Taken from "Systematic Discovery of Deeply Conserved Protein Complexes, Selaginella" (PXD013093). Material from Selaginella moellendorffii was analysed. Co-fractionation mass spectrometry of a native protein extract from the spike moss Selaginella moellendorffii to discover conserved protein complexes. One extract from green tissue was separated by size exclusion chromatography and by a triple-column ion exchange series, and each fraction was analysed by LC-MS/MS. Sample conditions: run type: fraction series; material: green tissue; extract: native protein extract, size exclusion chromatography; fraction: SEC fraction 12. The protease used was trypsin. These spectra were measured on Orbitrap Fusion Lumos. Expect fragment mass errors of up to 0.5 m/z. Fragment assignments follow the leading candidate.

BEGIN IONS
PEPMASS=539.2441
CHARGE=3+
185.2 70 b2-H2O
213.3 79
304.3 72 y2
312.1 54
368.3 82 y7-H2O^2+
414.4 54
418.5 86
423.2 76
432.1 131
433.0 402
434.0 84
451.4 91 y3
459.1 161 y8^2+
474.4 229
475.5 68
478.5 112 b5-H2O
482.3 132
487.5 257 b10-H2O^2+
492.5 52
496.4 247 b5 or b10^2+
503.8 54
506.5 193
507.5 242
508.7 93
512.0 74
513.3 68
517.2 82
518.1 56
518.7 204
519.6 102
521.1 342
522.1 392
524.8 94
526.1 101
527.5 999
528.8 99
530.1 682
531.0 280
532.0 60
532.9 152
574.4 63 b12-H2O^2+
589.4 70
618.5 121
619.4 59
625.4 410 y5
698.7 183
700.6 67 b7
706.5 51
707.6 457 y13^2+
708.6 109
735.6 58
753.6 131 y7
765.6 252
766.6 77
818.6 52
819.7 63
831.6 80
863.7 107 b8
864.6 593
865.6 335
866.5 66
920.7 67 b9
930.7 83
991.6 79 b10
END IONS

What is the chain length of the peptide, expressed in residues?
A total of 15 residues.

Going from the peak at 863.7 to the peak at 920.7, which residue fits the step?
A gap of 57.0 fits glycine (G), residue mass 57.0.

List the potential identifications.
* TTGVHGFYGASSM(ox)ER [almost certain, 99%]

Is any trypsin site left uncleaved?
Missed cleavages: none.

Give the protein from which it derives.
Uncharacterized protein (SELMODRAFT_402546, D8QR09), residues 708 to 722 (other genes whose proteins hold it: 1).